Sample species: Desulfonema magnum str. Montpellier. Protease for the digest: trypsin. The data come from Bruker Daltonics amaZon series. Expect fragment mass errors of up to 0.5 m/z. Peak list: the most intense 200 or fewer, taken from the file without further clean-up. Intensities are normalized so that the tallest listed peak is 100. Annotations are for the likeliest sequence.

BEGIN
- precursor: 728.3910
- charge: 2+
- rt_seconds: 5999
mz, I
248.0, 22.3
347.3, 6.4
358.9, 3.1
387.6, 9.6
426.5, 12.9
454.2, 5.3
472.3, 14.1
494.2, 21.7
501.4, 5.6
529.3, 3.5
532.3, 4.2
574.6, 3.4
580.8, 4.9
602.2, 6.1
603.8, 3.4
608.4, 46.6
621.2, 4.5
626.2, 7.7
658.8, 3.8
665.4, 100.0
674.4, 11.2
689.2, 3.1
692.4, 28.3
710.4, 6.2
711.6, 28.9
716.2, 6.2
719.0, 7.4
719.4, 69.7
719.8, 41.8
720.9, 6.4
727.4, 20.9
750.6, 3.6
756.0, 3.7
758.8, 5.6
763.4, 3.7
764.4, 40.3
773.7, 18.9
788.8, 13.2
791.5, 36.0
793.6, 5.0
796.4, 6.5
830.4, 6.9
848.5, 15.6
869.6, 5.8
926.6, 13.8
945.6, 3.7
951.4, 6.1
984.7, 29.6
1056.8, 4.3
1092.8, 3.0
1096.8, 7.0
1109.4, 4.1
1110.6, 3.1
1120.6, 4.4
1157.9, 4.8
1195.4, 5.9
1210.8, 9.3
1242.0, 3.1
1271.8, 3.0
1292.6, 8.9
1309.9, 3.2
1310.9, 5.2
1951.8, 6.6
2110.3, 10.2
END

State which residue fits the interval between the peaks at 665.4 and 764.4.
The interval measures 99.0 and matches valine (V), residue mass 99.1.

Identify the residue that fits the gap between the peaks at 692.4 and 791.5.
A difference of 99.1 is observed; it matches valine (V), residue mass 99.1.

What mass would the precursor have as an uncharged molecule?
1454.767 Da [(m/z − 1.00728) × 2].

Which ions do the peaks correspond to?
248.0 is y2, 347.3 is y3, 454.2 is b5-H2O, 472.3 is b5, 494.2 is y4, 501.4 is a6, 529.3 is b6, 608.4 is y5, 665.4 is y6, 674.4 is b7-H2O, 692.4 is b7, 719.4 is prec-H2O^2+, 763.4 is a8, 764.4 is y7, 791.5 is b8, 830.4 is b9-H2O, 848.5 is b9, 945.6 is b10-NH3, 984.7 is y9, 1109.4 is b11, 1110.6 is b11 M+1, 1292.6 is b13-NH3, 1309.9 is b13

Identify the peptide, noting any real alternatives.
ITDAAGYVGNFVTK
Match confidence: 99%
Next best: n/a

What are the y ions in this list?
y2, y3, y4, y5, y6, y7 and y9.

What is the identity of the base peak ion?
The signal at m/z 665.4 corresponds to y6, namely the last 6 residues (GNFVTK), charge 1+.